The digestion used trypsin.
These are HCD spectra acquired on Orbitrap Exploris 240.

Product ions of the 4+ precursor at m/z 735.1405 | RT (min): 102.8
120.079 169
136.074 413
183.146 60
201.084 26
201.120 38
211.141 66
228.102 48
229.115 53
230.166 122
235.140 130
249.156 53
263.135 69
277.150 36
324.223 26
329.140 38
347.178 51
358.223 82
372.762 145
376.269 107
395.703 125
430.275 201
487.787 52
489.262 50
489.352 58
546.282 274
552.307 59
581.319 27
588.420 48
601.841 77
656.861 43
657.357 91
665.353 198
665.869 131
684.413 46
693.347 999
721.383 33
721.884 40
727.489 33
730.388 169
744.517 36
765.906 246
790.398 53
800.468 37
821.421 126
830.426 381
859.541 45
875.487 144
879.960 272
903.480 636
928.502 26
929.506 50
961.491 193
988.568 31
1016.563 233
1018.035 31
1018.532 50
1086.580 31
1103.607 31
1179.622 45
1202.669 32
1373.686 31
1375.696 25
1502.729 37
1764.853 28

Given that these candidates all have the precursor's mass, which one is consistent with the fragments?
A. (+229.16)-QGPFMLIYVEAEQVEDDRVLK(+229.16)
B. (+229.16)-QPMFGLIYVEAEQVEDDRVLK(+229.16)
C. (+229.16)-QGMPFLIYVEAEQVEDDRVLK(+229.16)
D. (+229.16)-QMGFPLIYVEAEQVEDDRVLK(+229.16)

(+229.16)-QMGFPLIYVEAEQVEDDRVLK(+229.16), labeled D. Matched ions (b and y): 23 for A, 23 for B, 24 for C and 26 for D.

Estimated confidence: firm
Explained peaks:
120.08 → F immonium
136.07 → Y immonium
183.15 → int. PL-CO
201.08 → int. EA
201.12 → int. VE-CO
211.14 → int. PL
229.12 → int. VE
230.17 → intact tag
235.14 → int. YV-CO
249.16 → int. IY-CO
263.14 → int. YV
277.15 → int. IY
324.22 → int. PLI
329.14 → int. AEQ
358.22 → b1
372.76 → y4++
376.27 → y1
430.28 → y5++
487.79 → y6++
489.26 → b2
489.35 → y2
546.28 → b3
552.31 → y7++
588.42 → y3
601.84 → y8++
656.86 → y9-H2O++
657.36 → y9-NH3++
665.35 → a4
665.87 → y9++
693.35 → b4
721.38 → y10-H2O++
721.88 → y10-H2O++ M+1
727.49 → y4-NH3
730.39 → y10++
744.52 → y4
765.91 → y11++
790.40 → b5
821.42 → y12-H2O++
830.43 → y12++
859.54 → y5
875.49 → a6
879.96 → y13++
903.48 → b6
961.49 → y14++
988.57 → a7
1016.56 → b7
1018.04 → y15++
1018.53 → y15++ M+1
1086.58 → y7-NH3
1103.61 → y7
1179.62 → b8
1202.67 → y8